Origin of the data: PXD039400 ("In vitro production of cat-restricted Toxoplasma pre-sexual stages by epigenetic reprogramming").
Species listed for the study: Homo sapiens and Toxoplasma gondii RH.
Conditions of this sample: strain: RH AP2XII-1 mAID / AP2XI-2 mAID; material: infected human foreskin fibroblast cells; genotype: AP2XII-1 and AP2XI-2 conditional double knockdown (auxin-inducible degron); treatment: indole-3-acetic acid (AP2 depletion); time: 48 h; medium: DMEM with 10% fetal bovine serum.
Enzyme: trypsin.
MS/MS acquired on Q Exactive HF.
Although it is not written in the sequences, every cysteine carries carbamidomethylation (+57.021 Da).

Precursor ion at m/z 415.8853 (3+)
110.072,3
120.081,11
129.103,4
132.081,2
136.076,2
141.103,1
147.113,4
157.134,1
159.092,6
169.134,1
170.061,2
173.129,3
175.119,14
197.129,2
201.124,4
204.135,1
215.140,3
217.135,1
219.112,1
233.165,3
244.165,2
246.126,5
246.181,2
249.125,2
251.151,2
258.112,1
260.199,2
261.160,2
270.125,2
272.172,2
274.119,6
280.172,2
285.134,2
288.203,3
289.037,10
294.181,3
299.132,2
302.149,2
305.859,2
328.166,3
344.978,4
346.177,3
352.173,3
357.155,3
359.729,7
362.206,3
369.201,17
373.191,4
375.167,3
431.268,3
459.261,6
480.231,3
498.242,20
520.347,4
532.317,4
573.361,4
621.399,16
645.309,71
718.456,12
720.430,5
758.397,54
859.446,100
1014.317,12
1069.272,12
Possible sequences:
1) ISWTLFEGHR (confidence 99%)
Monoisotopic mass: 1244.6302 Da
Precursor mass error: +3.1 ppm
Intensity explained: 68%
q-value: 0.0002
Protein: Metallo-beta-lactamase domain-containing protein (TGRH88_075480, A0A7J6K3W5)
Location: 130-139
Taxon: Toxoplasma gondii
Neutral mass: 1244.634 Da
Residues whose order the peaks leave open: I1-S2, G8-H9
Annotation: 110.07 Imm-H; 120.08 Imm-F; 159.09 Imm-W; 173.13 a2; 175.12 y1; 197.13 internal-TL-H2O; 201.12 b2; 215.14 internal-TL; 233.17 internal-LF-CO; 246.13 internal-SW-CO; 261.16 internal-LF; 274.12 internal-SW; 352.17 y3-NH3; 357.16 internal-SWT-H2O; 362.21 internal-TLF; 369.20 y3; 375.17 internal-SWT; 480.23 y4-H2O; 498.24 y4; 645.31 y5; 758.40 y6; 859.45 y7